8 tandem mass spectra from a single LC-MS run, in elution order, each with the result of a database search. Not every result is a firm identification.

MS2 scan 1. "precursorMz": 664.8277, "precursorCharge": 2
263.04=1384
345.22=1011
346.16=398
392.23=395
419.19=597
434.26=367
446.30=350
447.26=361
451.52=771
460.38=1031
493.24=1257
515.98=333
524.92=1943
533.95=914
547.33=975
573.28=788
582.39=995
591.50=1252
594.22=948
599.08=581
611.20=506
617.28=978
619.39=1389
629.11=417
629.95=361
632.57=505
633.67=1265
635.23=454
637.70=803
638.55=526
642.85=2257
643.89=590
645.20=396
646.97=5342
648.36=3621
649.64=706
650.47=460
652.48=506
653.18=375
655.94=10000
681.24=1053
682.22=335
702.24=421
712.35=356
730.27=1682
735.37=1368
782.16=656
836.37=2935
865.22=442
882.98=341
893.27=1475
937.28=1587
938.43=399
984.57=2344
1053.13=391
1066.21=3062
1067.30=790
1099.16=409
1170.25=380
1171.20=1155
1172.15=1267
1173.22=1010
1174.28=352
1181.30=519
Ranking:
  (tmt)-DTGNLYC(cam)TR: 0.99
Modified residues: a TMT 6/10/11-plex tag on the N-terminus and carbamidomethylation on C7
Share of listed intensity explained: 25%
Precursor neutral mass: 1327.641 Da
Annotated peaks: 984.57 -> y8 | 345.22 -> b1 | 446.30 -> b2 | 617.28 -> b4 | 730.27 -> b5 | 893.27 -> b6 | 419.19 -> y3-NH3 | 655.94 -> parent-H2O 2+

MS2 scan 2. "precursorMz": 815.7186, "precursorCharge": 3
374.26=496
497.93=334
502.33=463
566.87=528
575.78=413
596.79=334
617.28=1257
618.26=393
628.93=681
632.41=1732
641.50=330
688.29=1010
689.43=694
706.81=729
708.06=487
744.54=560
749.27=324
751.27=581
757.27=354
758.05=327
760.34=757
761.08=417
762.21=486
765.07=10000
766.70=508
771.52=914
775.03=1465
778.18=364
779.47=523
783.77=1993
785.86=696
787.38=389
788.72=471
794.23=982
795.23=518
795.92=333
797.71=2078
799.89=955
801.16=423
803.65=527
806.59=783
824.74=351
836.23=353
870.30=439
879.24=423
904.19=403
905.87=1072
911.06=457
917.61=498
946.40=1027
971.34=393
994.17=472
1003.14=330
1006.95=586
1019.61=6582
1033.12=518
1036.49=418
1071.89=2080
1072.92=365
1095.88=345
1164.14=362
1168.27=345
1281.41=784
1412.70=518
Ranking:
  (tmt)-LYSSADQSSLMEESADQAQR: 0.90
Modified residues: a TMT 6/10/11-plex tag on the N-terminus
Share of listed intensity explained: 27%
Precursor neutral mass: 2444.134 Da
Annotated peaks: 374.26 -> y3 | 502.33 -> y4 | 617.28 -> y5 | 688.29 -> y6 | 775.03 -> y7 | 904.19 -> y8 | 751.27 -> b5 | 1281.41 -> b10 | 1412.70 -> b11 | 706.81 -> b11 2+ | 771.52 -> b12 2+ | 879.24 -> b14 2+ | 1036.49 -> b17 2+ | 1071.89 -> b18 2+ | 757.27 -> y7-H2O | 632.41 -> b10-H2O 2+ | 905.87 -> b15-H2O 2+ | 618.26 -> y5 isotope

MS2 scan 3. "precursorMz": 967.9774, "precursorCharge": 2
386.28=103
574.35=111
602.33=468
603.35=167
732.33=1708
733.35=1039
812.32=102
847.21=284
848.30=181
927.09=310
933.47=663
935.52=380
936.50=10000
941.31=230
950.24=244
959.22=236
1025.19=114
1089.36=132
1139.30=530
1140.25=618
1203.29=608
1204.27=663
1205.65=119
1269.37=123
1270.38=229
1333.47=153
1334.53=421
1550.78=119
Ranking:
  (tmt)-GVSEPLM(ox)EN(deam)GSGAWVR: 0.85
  something unlisted: 0.15
Modified residues: a TMT 6/10/11-plex tag on the N-terminus, oxidation on M7 and deamidation on N9
Share of listed intensity explained: 24%
Precursor neutral mass: 1933.940 Da
Annotated peaks: 732.33 -> y7 | 847.21 -> y8 | 602.33 -> b4 | 812.32 -> b6 | 1203.29 -> b9 | 941.31 -> b7-H2O | 603.35 -> b4 isotope | 733.35 -> y7 isotope | 848.30 -> y8 isotope

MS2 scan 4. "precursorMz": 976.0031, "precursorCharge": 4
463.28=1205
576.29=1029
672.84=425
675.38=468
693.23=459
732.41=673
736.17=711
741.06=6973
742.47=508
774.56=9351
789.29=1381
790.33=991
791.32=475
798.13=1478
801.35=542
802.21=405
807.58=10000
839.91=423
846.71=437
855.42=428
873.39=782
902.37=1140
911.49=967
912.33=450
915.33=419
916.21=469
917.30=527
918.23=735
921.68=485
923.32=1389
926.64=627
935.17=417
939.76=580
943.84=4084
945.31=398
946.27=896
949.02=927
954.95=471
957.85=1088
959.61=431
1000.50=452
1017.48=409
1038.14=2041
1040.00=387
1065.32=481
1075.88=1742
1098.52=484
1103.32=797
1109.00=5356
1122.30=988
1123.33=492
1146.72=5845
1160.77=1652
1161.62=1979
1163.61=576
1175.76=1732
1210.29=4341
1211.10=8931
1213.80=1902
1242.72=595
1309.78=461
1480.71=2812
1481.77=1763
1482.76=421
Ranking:
  (tmt)-K(tmt)K(tmt)PSTDEQTSSAEEDVPTC(cam)GYLNVLSNSR picked at isotope +1: 0.95
Modified residues: a TMT 6/10/11-plex tag on the N-terminus, a TMT 6/10/11-plex tag on K1, a TMT 6/10/11-plex tag on K2 and carbamidomethylation on C19
Share of listed intensity explained: 66%
Precursor neutral mass: 3899.983 Da (M+1 peak)
Annotated peaks: 463.28 -> y4 | 576.29 -> y5 | 675.38 -> y6 | 789.29 -> y7 | 902.37 -> y8 | 1065.32 -> y9 | 1122.30 -> y10 | 1480.71 -> y13 | 741.06 -> y13 2+ | 672.84 -> b6 2+ | 774.56 -> b15 3+ | 1211.10 -> b16 2+ | 807.58 -> b16 3+ | 1309.78 -> b18 2+ | 1038.14 -> b22 3+ | 1075.88 -> b23 3+ | 1109.00 -> b24 3+ | 1146.72 -> b25 3+ | 1175.76 -> b26 3+ | 926.64 -> b2-H2O | 1213.80 -> b27 3+ or y22 2+ | 1123.33 -> y10 isotope | 1481.77 -> y13 isotope

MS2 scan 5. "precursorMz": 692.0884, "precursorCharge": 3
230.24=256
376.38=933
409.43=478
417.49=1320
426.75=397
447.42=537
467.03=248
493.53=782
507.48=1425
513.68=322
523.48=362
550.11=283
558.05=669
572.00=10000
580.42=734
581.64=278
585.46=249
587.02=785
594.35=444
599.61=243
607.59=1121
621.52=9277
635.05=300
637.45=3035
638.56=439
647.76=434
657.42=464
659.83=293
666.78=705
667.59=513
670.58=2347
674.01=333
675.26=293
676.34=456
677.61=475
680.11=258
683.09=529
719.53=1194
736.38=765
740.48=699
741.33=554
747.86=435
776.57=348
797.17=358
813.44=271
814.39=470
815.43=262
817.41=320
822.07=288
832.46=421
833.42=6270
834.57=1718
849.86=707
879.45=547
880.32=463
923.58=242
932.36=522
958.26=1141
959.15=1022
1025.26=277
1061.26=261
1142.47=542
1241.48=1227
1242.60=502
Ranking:
  (tmt)-EK(tmt)TPVEVPVGGFK(tmt): 0.99
Modified residues: a TMT 6/10/11-plex tag on the N-terminus, a TMT 6/10/11-plex tag on K2 and a TMT 6/10/11-plex tag on K13
Share of listed intensity explained: 63%
Precursor neutral mass: 2073.243 Da
Annotated peaks: 376.38 -> y1 | 580.42 -> y3 | 637.45 -> y4 | 736.38 -> y5 | 833.42 -> y6 | 417.49 -> y6 2+ | 817.41 -> b3 | 507.48 -> b5 2+ | 572.00 -> b6 2+ | 1241.48 -> b7 | 621.52 -> b7 2+ | 719.53 -> b9 2+ | 747.86 -> b10 2+ | 776.57 -> b11 2+ | 638.56 -> y4 isotope | 834.57 -> y6 isotope | 1242.60 -> b7 isotope

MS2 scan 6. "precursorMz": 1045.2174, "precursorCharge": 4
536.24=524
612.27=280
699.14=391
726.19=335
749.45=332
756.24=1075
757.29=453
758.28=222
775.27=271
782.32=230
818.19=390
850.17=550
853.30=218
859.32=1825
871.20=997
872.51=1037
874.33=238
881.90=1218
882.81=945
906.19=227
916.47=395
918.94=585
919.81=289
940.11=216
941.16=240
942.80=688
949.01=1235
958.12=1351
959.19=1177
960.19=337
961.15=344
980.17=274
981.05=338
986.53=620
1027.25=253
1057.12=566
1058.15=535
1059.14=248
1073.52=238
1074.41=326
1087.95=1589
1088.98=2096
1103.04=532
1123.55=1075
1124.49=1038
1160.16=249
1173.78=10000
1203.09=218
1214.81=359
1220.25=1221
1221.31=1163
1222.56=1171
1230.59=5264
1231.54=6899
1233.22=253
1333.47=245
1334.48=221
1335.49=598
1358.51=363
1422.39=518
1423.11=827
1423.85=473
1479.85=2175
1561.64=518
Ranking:
  (tmt)-SMQP(ox)GSDQNHFC(cam)QPTDVAVDPGTGAIYVSDGYC(cam)NSR picked at isotope +2: 0.65
  (tmt)-SM(ox)QPGSDQNHFC(cam)QPTDVAVDPGTGAIYVSDGYC(cam)NSR picked at isotope +2: 0.25
Precursor neutral mass: 4176.840 Da (M+2 peak)
Annotated peaks (best match): 536.24 -> y4 | 699.14 -> y5 | 756.24 -> y6 | 871.20 -> y7 | 958.12 -> y8 | 1220.25 -> y10 | 1333.47 -> y11 | 881.90 -> b13 2+ | 1087.95 -> b17 2+ | 1123.55 -> b18 2+ | 1230.59 -> b20 2+ | 940.11 -> y8-H2O | 941.16 -> y8-NH3 | 757.29 -> y6 isotope | 1221.31 -> y10 isotope | 1334.48 -> y11 isotope

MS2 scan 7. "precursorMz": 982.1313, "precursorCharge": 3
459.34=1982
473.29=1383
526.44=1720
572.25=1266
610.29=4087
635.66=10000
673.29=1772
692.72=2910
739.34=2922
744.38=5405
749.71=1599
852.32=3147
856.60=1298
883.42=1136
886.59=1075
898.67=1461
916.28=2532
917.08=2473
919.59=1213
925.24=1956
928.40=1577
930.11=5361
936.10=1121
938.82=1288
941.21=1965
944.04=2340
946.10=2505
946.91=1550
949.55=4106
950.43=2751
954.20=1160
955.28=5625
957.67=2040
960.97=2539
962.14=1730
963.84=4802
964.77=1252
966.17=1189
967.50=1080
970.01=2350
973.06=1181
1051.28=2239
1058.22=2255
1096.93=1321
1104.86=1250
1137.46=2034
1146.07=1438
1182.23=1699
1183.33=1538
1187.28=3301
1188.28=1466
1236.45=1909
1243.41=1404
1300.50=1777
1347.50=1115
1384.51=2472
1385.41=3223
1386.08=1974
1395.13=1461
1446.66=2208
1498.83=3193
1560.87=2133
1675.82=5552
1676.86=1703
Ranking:
  (tmt)-NDITAWQEC(cam)VNN(deam)SMAQLEHQAVR: 0.60
  (tmt)-NDITAWQEC(cam)VNNSMAQ(deam)LEHQAVR: 0.30
Precursor neutral mass: 2943.372 Da
Annotated peaks (best match): 473.29 -> y4 | 610.29 -> y5 | 739.34 -> y6 | 852.32 -> y7 | 1051.28 -> y9 | 526.44 -> y9 2+ | 635.66 -> y11 2+ | 1384.51 -> y12 | 692.72 -> y12 2+ | 1498.83 -> y13 | 749.71 -> y13 2+ | 944.04 -> y16 2+ | 1187.28 -> y20 2+ | 1243.41 -> y21 2+ | 459.34 -> b2 | 572.25 -> b3 | 673.29 -> b4 | 744.38 -> b5 | 930.11 -> b6 | 1347.50 -> b9 | 1446.66 -> b10 | 1675.82 -> b12 | 1236.45 -> b19 2+ | 1300.50 -> b20 2+ | 1385.41 -> b22 2+ | 1676.86 -> b12 isotope

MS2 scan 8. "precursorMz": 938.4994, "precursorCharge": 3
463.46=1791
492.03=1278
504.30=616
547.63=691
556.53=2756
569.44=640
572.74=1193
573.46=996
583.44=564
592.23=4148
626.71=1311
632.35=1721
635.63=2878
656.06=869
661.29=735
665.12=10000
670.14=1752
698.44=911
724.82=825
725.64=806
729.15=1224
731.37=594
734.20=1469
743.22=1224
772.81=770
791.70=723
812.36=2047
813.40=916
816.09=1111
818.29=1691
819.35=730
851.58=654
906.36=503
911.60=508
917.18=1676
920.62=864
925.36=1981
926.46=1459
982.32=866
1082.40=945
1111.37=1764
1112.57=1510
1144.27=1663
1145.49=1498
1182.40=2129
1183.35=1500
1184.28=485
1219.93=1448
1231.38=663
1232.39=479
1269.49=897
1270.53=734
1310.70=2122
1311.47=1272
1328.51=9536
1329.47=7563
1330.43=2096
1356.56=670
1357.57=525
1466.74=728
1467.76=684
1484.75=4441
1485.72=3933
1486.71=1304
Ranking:
  (tmt)-ILLENLGEASSQPSPTQSVQETVR picked at isotope +1: 0.50
  (tmt)-ILLEN(deam)LGEASSQPSPTQSVQETVR: 0.15
  (tmt)-ILLENLGEASSQ(deam)PSPTQSVQETVR: 0.10
  (tmt)-ILLENLGEASSQPSPTQ(deam)SVQETVR: 0.05
Precursor neutral mass: 2812.476 Da (M+1 peak)
Annotated peaks (best match): 504.30 -> y4 | 632.35 -> y5 | 731.37 -> y6 | 818.29 -> y7 | 1144.27 -> y10 | 572.74 -> y10 2+ | 1231.38 -> y11 | 1328.51 -> y12 | 665.12 -> y12 2+ | 729.15 -> y13 2+ | 772.81 -> y14 2+ | 816.09 -> y15 2+ | 851.58 -> y16 2+ | 569.44 -> b3 | 698.44 -> b4 | 812.36 -> b5 | 925.36 -> b6 | 982.32 -> b7 | 1111.37 -> b8 | 1182.40 -> b9 | 1269.49 -> b10 | 1356.56 -> b11 | 1484.75 -> b12 | 743.22 -> b12 2+ | 1219.93 -> b21 2+ | 1466.74 -> b12-H2O | 1310.70 -> b23-H2O 2+ | 813.40 -> b5 isotope | 819.35 -> y7 isotope | 926.46 -> b6 isotope | 1183.35 -> b9 isotope | 1232.39 -> y11 isotope | 1270.53 -> b10 isotope | 1329.47 -> y12 isotope | 1357.57 -> b11 isotope | 1467.76 -> b12-H2O isotope | 1485.72 -> b12 isotope

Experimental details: The analysed material came from Homo sapiens. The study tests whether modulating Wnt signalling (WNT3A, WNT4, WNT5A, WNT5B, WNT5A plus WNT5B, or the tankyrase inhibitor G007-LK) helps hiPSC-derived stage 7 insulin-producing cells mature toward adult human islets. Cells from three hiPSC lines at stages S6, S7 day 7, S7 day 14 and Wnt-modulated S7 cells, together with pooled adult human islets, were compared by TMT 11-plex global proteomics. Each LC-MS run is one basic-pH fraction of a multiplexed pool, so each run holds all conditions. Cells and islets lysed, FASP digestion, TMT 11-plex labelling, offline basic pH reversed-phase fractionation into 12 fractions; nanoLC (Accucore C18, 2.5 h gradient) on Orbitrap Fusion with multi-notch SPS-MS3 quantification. Experimental condition: run type: fraction series; material: hiPSC-derived pancreatic endocrine cells and adult pancreatic islets (mixed in TMT pool); extract: basic pH reversed-phase peptide fraction. For digestion, trypsin was used. Mass spectrometer Orbitrap Fusion, fragmentation CID. Fragment m/z values are accurate only to about 0.5.